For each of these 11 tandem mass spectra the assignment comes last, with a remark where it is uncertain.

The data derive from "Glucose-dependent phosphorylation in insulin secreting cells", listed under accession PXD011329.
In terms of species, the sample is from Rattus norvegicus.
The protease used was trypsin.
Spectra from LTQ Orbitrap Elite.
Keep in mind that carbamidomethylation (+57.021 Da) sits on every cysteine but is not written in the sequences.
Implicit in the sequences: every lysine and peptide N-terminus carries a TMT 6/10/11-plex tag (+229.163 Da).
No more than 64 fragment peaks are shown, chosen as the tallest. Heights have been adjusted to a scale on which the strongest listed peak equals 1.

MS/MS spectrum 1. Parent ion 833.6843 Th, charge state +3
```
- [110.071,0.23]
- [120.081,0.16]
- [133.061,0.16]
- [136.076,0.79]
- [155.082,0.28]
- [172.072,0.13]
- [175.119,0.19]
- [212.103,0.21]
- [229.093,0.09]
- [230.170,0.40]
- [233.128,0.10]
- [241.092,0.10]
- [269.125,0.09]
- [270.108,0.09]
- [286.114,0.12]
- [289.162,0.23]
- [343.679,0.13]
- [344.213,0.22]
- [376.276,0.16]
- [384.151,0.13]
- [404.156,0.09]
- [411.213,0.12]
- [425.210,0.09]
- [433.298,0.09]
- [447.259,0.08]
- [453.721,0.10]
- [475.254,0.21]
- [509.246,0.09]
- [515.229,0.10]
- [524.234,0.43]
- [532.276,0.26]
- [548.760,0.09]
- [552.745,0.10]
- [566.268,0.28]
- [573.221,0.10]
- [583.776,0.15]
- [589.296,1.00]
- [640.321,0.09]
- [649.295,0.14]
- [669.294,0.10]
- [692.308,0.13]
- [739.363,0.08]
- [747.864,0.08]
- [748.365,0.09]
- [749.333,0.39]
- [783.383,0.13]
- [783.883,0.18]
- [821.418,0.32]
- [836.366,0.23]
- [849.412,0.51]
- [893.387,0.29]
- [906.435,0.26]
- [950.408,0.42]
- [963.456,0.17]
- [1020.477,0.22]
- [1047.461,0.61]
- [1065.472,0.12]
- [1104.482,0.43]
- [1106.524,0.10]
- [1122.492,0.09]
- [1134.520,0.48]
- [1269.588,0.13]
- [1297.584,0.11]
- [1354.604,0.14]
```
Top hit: NMGGPYGGGNYGPGGSGGS[Phospho]GGYGGR (prob. 0.99)
Protein match: Heterogeneous nuclear ribonucleoproteins A2/B1 (Hnrnpa2b1, A7VJC2) | Precursor neutral mass: 2498.031 Da | Order not shown by the fragments: P5-Y6, P13-S19, G21-Y22
Ion assignments: Y immonium at 136.076, int(GP) at 155.082, int(GN) at 172.072, y1+ at 175.119, int(GGP) at 212.103, int(GGN) at 229.093, whole tag at 230.170, int(GPGG) at 269.125, int(GGGN) at 286.114, y3+ at 289.162, b1+ at 344.213, a2+ at 447.259, b2+ at 475.254, y5+ at 509.246, y13-H3PO4++ at 524.234, b3+ at 532.276, y14-H3PO4++ at 552.745, y6+ at 566.268, y13++ at 573.221, b4+ at 589.296, y8-H3PO4+ at 692.308, y9-H3PO4+ at 749.333, a6+ at 821.418, y10-H3PO4+ at 836.366, b6+ at 849.412, y11-H3PO4+ at 893.387, b7+ at 906.435, y12-H3PO4+ at 950.408, b8+ at 963.456, b9+ at 1020.477, y13-H3PO4+ at 1047.461, y14-H3PO4+ at 1104.482, a10+ at 1106.524, b10+ at 1134.520, a11+ at 1269.588, b11+ at 1297.584, b12+ at 1354.604

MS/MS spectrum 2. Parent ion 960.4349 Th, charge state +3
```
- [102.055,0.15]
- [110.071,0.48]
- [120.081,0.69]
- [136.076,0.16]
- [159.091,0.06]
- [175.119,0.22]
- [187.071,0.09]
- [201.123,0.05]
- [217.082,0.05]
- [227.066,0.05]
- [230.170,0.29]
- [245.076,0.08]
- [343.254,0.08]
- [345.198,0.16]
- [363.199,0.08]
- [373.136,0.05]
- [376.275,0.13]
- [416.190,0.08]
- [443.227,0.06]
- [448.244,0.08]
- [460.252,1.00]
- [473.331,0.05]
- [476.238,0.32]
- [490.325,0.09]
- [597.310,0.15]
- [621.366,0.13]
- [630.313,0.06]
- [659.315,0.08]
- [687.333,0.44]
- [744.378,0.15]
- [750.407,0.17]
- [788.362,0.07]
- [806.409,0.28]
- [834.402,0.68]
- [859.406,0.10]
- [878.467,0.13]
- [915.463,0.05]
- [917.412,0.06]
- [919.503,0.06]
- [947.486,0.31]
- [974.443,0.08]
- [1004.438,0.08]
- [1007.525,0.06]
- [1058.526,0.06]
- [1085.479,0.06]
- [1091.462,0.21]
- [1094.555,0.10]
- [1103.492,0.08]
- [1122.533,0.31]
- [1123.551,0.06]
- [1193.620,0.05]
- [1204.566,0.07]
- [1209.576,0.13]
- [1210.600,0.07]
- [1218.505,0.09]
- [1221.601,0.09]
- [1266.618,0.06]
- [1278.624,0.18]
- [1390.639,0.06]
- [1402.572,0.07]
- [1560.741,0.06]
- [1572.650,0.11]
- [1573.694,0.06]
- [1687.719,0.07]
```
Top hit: LFMEQEDVGLGELSSEEGSVGS[Phospho]DR (prob. 0.75) / LFMEQEDVGLGELSSEEGS[Phospho]VGSDR (prob. 0.20)
Positional isomers that this scan does not fully resolve.
Precursor neutral mass: 2878.283 Da
Ion assignments, assuming the first: E immonium at 102.055, F immonium at 120.081, y1+ at 175.119, whole tag at 230.170, b1+ at 343.254, int(QED) at 373.136, y4-H3PO4+ at 416.190, b2+ at 490.325, b3+ at 621.366, y7-H3PO4+ at 659.315, b4+ at 750.407, y8-H3PO4+ at 788.362, b5+ at 878.467, y10-H3PO4+ at 1004.438, y11-H3PO4+ at 1091.462, b7+ at 1122.533, b8-NH3+ at 1204.566, b8+ at 1221.601, b9+ at 1278.624, b12-NH3+ at 1560.741

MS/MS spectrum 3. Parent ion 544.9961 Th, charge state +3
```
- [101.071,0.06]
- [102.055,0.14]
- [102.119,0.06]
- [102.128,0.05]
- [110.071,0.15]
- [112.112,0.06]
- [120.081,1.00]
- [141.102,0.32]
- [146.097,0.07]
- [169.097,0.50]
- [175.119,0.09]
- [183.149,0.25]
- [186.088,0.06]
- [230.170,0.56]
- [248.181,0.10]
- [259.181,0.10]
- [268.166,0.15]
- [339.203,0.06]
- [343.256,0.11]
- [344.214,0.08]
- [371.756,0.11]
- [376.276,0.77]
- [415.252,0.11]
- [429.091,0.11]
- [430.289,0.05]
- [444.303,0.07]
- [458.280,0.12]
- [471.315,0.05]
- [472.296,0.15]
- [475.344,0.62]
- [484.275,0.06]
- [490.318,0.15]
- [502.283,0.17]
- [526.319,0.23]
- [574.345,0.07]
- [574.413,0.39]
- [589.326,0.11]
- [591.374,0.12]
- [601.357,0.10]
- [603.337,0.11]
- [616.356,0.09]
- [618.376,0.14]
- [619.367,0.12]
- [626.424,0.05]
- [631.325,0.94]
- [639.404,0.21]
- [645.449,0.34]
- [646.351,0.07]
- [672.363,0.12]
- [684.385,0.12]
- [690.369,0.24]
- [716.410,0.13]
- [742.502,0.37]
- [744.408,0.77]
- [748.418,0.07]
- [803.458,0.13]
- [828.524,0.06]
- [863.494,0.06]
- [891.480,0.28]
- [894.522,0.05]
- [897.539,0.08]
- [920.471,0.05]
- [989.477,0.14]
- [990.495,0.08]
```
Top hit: NASELFPAVVK (prob. 0.99)
Protein match: AP-3 complex subunit beta (Ap3b1, A0ABK0LIE5) | Precursor neutral mass: 1631.966 Da | Order not shown by the fragments: none
Ion assignments: E immonium at 102.055, F immonium at 120.081, int(PA-CO) at 141.102, int(PA) at 169.097, whole tag at 230.170, int(PAV) at 268.166, b1+ at 344.214, y5++ at 371.756, y1+ at 376.276, b2+ at 415.252, y2+ at 475.344, b3-H2O+ at 484.275, b3+ at 502.283, y3+ at 574.413, y9-NH3++ at 601.357, b4+ at 631.325, y4+ at 645.449, a5+ at 716.410, y5+ at 742.502, b5+ at 744.408, b6+ at 891.480

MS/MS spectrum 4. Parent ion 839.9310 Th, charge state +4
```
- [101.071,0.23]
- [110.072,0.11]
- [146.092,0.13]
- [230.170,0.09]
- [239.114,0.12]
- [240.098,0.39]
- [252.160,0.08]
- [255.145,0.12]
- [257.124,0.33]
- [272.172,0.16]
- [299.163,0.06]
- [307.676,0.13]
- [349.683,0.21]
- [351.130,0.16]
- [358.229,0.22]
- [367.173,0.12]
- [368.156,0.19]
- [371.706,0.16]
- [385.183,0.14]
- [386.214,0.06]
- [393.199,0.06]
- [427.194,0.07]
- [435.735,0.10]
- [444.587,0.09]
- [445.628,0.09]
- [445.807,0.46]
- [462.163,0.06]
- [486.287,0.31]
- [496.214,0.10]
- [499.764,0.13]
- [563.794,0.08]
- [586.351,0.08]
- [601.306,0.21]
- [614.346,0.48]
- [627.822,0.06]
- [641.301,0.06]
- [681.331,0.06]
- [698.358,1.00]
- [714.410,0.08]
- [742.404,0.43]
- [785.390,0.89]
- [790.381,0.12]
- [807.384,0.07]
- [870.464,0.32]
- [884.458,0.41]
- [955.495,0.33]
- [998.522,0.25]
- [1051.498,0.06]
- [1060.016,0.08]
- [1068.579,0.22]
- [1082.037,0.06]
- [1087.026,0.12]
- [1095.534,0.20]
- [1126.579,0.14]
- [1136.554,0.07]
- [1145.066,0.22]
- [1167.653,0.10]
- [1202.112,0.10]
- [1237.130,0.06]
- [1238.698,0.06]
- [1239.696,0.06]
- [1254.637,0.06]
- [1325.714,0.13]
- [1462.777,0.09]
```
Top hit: QQQQQQQQQQQQQHSAVLAVSPSQNPR (prob. 0.99)
Protein match: Histone-lysine N-methyltransferase 2D (Kmt2d, A0A0G2JVD6) | Precursor neutral mass: 3355.695 Da | Order not shown by the fragments: S23-Q24, P26-R27
Ion assignments: Q immonium at 101.071, H immonium at 110.072, whole tag at 230.170, y2-NH3+ at 255.145, int(QQ) at 257.124, y2+ at 272.172, y6++ at 349.683, b1+ at 358.229, int(QQQ) at 385.183, y3+ at 386.214, y7++ at 393.199, int(PSQN) at 427.194, b2+ at 486.287, a3+ at 586.351, y5+ at 601.306, b3+ at 614.346, y6-NH3+ at 681.331, y6+ at 698.358, a4+ at 714.410, b4+ at 742.404, y7+ at 785.390, b5+ at 870.464, y8+ at 884.458, y9+ at 955.495, b6+ at 998.522, b15-NH3++ at 1051.498, b15++ at 1060.016, y10+ at 1068.579, b16-NH3++ at 1087.026, b16++ at 1095.534, b7+ at 1126.579, b17-NH3++ at 1136.554, b17++ at 1145.066, y11+ at 1167.653, b19++ at 1237.130, b8+ at 1254.637, y13+ at 1325.714, y14+ at 1462.777

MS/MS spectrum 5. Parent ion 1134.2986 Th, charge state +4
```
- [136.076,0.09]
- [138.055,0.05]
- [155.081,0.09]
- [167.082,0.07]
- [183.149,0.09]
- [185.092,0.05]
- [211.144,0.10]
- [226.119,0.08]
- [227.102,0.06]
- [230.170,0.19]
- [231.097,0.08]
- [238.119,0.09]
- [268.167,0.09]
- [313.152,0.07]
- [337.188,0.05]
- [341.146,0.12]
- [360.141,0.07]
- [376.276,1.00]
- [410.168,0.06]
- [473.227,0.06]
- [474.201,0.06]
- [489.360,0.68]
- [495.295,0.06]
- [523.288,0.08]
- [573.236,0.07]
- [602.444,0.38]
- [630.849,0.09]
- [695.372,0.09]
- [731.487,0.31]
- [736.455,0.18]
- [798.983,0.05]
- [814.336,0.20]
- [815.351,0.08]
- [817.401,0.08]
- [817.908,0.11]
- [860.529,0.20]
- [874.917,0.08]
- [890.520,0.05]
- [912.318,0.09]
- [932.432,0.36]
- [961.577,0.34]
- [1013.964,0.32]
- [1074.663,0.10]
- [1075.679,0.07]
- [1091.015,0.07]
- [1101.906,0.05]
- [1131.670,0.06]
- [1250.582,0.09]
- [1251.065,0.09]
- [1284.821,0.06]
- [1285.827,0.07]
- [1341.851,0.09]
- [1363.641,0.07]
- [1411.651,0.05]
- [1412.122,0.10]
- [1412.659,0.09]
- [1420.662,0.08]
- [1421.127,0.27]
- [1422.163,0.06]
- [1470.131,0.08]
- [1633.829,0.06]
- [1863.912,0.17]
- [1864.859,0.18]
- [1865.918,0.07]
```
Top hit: RTFQQIQEEEDDDYPGSYS[Phospho]PQDPSAGPLLTEELIK (prob. 0.65) / RTFQQIQEEEDDDYPGSY[Phospho]SPQDPSAGPLLTEELIK (prob. 0.15) / RTFQQIQEEEDDDYPGS[Phospho]YSPQDPSAGPLLTEELIK (prob. 0.10) / RTFQQIQEEEDDDYPGSYSPQDPS[Phospho]AGPLLTEELIK (prob. 0.05)
Positional isomers that this scan does not fully resolve.
Precursor neutral mass: 4533.165 Da
Ion assignments, assuming the first: Y immonium at 136.076, int(PG) at 155.081, int(PS-H2O) at 167.082, int(PL-CO) at 183.149, int(PS) at 185.092, int(PL) at 211.144, int(PQ) at 226.119, whole tag at 230.170, int(TE) at 231.097, int(GPL) at 268.167, int(PSAG) at 313.152, int(PQD) at 341.146, int(TEE) at 360.141, y1+ at 376.276, int(LTEE) at 473.227, y2+ at 489.360, int(PSAGPL) at 523.288, y3+ at 602.444, b8++ at 630.849, b9++ at 695.372, y4+ at 731.487, y13++ at 798.983, b11++ at 817.401, b11++ isotope at 817.908, y5+ at 860.529, b12++ at 874.917, b13++ at 932.432, y6+ at 961.577, b14++ at 1013.964, y7+ at 1074.663

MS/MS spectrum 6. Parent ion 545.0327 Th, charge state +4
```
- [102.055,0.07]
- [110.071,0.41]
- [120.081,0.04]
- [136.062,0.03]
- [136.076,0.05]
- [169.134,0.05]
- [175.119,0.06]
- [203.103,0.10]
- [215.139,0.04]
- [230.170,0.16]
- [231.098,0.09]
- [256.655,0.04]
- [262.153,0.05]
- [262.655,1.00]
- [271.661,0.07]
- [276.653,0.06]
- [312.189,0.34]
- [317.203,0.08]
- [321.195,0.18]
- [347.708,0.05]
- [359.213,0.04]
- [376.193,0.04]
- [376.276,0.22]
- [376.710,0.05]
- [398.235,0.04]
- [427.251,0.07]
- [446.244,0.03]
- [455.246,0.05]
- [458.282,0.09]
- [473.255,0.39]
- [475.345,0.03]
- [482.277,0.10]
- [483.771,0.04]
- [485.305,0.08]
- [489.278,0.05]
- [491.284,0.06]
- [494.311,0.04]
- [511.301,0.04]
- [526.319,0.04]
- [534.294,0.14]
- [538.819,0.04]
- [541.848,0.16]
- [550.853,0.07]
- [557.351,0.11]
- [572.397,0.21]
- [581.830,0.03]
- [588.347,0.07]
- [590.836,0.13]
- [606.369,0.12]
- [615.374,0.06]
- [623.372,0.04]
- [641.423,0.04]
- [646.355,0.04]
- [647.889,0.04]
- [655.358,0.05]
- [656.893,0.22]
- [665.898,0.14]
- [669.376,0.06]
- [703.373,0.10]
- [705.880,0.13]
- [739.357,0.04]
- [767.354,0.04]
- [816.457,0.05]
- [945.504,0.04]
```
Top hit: SSS[Phospho]PVTELTARS[Phospho]PVK (prob. 0.75) / SS[Phospho]SPVTELTARS[Phospho]PVK (prob. 0.20)
Positional isomers that this scan does not fully resolve.
Protein match: Serine/arginine repetitive matrix 2 (Srrm2, A0A8I6A2Y2) | Precursor neutral mass: 2176.102 Da
Ion assignments, assuming the first: E immonium at 102.055, whole tag at 230.170, b1+ at 317.203, y1+ at 376.276, b3-H3PO4+ at 473.255, y2+ at 475.345, y6++ at 483.771, y7-H3PO4++ at 485.305, y7++ at 534.294, y8-H3PO4++ at 541.848, y3+ at 572.397, y8-H2O++ at 581.830, y8++ at 590.836, y9-H3PO4++ at 606.369, y4-H3PO4+ at 641.423, y9-H2O++ at 646.355, y9++ at 655.358, y10-H3PO4++ at 656.893, b5-H3PO4+ at 669.376, y10++ at 705.880, a5+ at 739.357, b5+ at 767.354

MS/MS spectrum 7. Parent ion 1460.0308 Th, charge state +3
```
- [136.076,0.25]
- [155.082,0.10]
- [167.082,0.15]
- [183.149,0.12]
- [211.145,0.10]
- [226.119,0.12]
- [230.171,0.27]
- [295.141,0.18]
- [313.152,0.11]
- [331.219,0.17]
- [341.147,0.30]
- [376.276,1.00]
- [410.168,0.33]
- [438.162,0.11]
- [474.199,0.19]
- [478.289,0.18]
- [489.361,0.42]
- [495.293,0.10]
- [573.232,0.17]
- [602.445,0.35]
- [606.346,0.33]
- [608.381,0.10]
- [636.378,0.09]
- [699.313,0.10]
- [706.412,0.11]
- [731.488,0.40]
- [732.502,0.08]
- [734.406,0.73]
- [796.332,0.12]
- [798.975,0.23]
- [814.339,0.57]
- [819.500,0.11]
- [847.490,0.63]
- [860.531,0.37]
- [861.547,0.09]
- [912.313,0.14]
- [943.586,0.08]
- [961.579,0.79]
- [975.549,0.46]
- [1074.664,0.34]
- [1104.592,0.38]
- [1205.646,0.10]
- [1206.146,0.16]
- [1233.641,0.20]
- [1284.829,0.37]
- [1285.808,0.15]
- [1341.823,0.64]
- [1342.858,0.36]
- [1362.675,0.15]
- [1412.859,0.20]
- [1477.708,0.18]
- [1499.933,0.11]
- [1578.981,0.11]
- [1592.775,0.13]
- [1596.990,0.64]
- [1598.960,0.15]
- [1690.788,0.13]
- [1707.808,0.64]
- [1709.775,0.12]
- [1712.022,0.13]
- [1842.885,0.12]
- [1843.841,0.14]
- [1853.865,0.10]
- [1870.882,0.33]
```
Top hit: TFQQIQEEEDDDYPGSYS[Phospho]PQDPSAGPLLTEELIK (prob. 0.75) / TFQQIQEEEDDDYPGS[Phospho]YSPQDPSAGPLLTEELIK (prob. 0.15)
Positional isomers that this scan does not fully resolve.
Precursor neutral mass: 4377.071 Da
Ion assignments, assuming the first: Y immonium at 136.076, int(PG) at 155.082, int(PL-CO) at 183.149, int(PL) at 211.145, int(PQ) at 226.119, whole tag at 230.171, int(PSAG) at 313.152, b1+ at 331.219, int(PQD) at 341.147, y1+ at 376.276, b2+ at 478.289, y2+ at 489.361, y3+ at 602.445, b3+ at 606.346, a4+ at 706.412, y4+ at 731.488, b4+ at 734.406, y13++ at 798.975, a5+ at 819.500, b5+ at 847.490, y5+ at 860.531, y6+ at 961.579, b6+ at 975.549, y7+ at 1074.664, b7+ at 1104.592, y21-H3PO4++ at 1205.646, y21-H3PO4++ isotope at 1206.146, b8+ at 1233.641, y10+ at 1341.823, b9+ at 1362.675, y11+ at 1412.859, b10+ at 1477.708

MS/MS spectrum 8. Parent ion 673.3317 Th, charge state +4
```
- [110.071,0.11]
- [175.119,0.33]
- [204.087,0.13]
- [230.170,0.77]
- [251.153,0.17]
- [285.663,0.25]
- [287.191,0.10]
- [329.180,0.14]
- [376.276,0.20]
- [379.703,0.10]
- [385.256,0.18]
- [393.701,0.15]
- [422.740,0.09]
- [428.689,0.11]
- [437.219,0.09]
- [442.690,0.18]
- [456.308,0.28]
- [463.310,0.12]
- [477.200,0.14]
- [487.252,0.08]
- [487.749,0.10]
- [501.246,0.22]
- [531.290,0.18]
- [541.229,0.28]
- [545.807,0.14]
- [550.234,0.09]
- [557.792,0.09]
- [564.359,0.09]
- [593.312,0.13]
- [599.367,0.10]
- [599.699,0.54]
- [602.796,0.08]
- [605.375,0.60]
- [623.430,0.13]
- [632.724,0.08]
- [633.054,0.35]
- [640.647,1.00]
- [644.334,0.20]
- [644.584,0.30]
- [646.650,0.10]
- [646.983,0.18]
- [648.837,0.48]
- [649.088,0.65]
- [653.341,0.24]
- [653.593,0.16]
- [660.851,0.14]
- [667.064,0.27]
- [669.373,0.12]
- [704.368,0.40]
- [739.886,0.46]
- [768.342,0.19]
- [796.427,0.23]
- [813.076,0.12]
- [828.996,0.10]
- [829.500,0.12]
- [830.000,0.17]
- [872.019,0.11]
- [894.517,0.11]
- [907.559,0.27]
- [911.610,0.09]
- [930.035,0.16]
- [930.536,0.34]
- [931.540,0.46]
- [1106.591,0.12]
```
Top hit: RDS[Phospho]SESQLASTESDKPTTGR (prob. 0.85) / RDSS[Phospho]ESQLASTESDKPTTGR (prob. 0.10)
Positional isomers that this scan does not fully resolve.
Protein match: Uncharacterized protein RGD1308601_predicted (Ark2n, A6KMV4) | Precursor neutral mass: 2689.298 Da | Order not shown by the fragments: R1-D2, S3-E5, S6-Q7, T11-E12, S13-K15, P16-G19
Ion assignments, assuming the first: y1+ at 175.119, whole tag at 230.170, b2++ at 251.153, b3-H3PO4++ at 285.663, b4-H3PO4++ at 329.180, b5-H3PO4++ at 393.701, b6-H3PO4++ at 437.219, b5++ at 442.690, b6-H2O++ at 477.200, b7-H3PO4++ at 501.246, y5+ at 531.290, b7-H2O++ at 541.229, y8++ at 545.807, b7++ at 550.234, b8-H3PO4++ at 557.792, b9-H3PO4++ at 593.312, precursor-H3PO4++++ at 648.837, precursor-H3PO4++++ isotope at 649.088, y10++ at 660.851, y11++ at 704.368, y12++ at 739.886, y13++ at 796.427

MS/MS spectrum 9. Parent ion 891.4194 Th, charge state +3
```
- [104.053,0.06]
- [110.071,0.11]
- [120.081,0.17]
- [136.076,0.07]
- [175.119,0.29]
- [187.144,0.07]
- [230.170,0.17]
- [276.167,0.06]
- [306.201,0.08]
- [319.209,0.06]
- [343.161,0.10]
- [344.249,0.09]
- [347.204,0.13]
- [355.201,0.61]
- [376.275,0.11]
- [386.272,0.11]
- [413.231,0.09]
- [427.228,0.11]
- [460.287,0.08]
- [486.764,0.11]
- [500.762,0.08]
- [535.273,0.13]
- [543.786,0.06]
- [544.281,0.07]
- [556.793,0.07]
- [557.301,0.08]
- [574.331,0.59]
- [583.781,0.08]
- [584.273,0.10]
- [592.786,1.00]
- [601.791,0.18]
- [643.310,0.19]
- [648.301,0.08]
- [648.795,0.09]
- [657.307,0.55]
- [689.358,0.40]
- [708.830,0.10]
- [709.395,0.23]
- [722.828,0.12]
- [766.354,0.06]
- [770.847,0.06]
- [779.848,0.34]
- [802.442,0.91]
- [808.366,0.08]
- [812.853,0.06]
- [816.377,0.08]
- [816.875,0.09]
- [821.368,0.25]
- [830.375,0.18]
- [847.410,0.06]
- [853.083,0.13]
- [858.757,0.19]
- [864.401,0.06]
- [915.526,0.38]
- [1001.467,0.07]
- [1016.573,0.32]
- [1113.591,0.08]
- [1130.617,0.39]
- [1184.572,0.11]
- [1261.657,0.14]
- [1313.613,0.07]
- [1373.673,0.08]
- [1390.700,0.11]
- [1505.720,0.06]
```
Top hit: RHADGSFS[Phospho]DEMNTILDNLATR (prob. 0.99)
Protein match: Pro-glucagon (Gcg, P06883) | Precursor neutral mass: 2671.236 Da | Order not shown by the fragments: H2-D4, G5-S6
Ion assignments: M immonium at 104.053, H immonium at 110.071, F immonium at 120.081, y1+ at 175.119, whole tag at 230.170, y2+ at 276.167, int(LDN) at 343.161, y3+ at 347.204, b4++ at 355.201, b1+ at 386.272, b6++ at 427.228, y4+ at 460.287, b7++ at 500.762, b8-H3PO4++ at 535.273, y5-NH3+ at 557.301, y5+ at 574.331, b9-H3PO4++ at 592.786, b10-H3PO4++ at 657.307, y6+ at 689.358, b4+ at 709.395, b11-H3PO4++ at 722.828, b12-H3PO4++ at 779.848, y7+ at 802.442, b13-H3PO4++ at 830.375, precursor-H3PO4+++ at 858.757, y8+ at 915.526, y9+ at 1016.573, y10-NH3+ at 1113.591, y10+ at 1130.617, b9-H3PO4+ at 1184.572, y11+ at 1261.657, b10-H3PO4+ at 1313.613, y12-NH3+ at 1373.673, y12+ at 1390.700, y13+ at 1505.720

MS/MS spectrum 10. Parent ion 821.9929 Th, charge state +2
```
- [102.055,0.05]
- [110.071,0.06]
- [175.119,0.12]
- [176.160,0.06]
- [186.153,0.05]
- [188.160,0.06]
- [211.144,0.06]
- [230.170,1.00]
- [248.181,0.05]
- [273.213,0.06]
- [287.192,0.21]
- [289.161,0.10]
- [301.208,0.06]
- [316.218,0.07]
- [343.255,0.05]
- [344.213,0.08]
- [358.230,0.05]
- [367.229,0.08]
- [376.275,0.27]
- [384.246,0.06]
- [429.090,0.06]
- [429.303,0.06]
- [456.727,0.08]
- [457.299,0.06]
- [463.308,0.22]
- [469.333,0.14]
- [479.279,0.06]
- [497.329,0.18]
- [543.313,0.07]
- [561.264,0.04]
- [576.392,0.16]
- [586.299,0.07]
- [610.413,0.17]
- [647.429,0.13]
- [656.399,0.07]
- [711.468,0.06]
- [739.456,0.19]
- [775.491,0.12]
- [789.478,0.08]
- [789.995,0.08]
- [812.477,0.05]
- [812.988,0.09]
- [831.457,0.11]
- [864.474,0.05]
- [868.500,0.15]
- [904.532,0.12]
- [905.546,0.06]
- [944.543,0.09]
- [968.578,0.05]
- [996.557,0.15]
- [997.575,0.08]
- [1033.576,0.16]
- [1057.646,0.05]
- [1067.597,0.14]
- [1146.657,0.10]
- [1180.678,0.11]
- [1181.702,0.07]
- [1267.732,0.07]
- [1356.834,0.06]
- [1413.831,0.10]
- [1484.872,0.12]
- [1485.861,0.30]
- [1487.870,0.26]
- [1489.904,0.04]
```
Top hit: GPLLEEQALSK (prob. 0.99)
Precursor neutral mass: 1641.971 Da | Order not shown by the fragments: none
Ion assignments: E immonium at 102.055, int(PL) at 211.144, whole tag at 230.170, b1+ at 287.192, y1+ at 376.275, b2+ at 384.246, y2+ at 463.308, a3+ at 469.333, b3+ at 497.329, y3+ at 576.392, b4+ at 610.413, y4+ at 647.429, b5+ at 739.456, y5+ at 775.491, precursor-H2O++ at 812.988, b6+ at 868.500, y6+ at 904.532, b7+ at 996.557, y7+ at 1033.576, b8+ at 1067.597, y8+ at 1146.657, b9+ at 1180.678

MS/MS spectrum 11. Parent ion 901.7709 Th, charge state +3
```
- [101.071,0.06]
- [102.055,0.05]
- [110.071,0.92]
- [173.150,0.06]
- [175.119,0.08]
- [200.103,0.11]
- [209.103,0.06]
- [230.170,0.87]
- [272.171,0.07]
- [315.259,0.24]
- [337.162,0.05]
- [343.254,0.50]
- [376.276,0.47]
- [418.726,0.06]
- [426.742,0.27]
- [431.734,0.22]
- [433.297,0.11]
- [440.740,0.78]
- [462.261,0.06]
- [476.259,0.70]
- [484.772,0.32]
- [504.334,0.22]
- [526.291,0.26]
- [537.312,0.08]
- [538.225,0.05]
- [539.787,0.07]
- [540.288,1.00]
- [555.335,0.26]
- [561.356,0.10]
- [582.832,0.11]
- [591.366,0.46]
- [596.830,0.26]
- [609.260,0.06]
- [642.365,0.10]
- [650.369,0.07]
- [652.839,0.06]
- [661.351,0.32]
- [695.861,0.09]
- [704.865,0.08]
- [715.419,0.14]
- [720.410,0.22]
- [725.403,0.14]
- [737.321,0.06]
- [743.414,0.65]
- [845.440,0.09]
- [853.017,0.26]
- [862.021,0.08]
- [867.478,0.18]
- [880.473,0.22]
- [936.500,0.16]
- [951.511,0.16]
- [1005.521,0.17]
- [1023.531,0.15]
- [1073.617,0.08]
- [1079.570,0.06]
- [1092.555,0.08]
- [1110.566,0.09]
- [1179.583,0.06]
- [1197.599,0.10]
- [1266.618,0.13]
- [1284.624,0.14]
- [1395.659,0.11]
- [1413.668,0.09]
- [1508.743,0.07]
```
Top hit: IPDSTHAQLESSSSS[Phospho]FESQK (prob. 0.90) / IPDSTHAQLESSSS[Phospho]SFESQK (prob. 0.05)
Positional isomers that this scan does not fully resolve.
Protein match: Regulating synaptic membrane exocytosis protein 2 (Rims2, Q9JIS1) | Precursor neutral mass: 2702.291 Da | Order not shown by the fragments: P2-D3, S12-S15
Ion assignments, assuming the first: Q immonium at 101.071, E immonium at 102.055, H immonium at 110.071, int(AQ) at 200.103, int(HA) at 209.103, whole tag at 230.170, a1+ at 315.259, int(HAQ) at 337.162, b1+ at 343.254, y1+ at 376.276, b6-H2O++ at 431.734, b6++ at 440.740, b7++ at 476.259, y2+ at 504.334, int(PDSTH) at 538.225, b8++ at 540.288, b3+ at 555.335, y3+ at 591.366, b9++ at 596.830, int(PDSTHA) at 609.260, b4+ at 642.365, b10-NH3++ at 652.839, b10++ at 661.351, b11-H2O++ at 695.861, b11++ at 704.865, a5+ at 715.419, y4+ at 720.410, b5-H2O+ at 725.403, b5+ at 743.414, y5+ at 867.478, b6+ at 880.473, y6-H3PO4+ at 936.500, b7+ at 951.511, y7-H3PO4+ at 1023.531, b8+ at 1079.570, y8-H3PO4+ at 1110.566, y9-H3PO4+ at 1197.599, y10-H3PO4+ at 1284.624, y11-H3PO4+ at 1413.668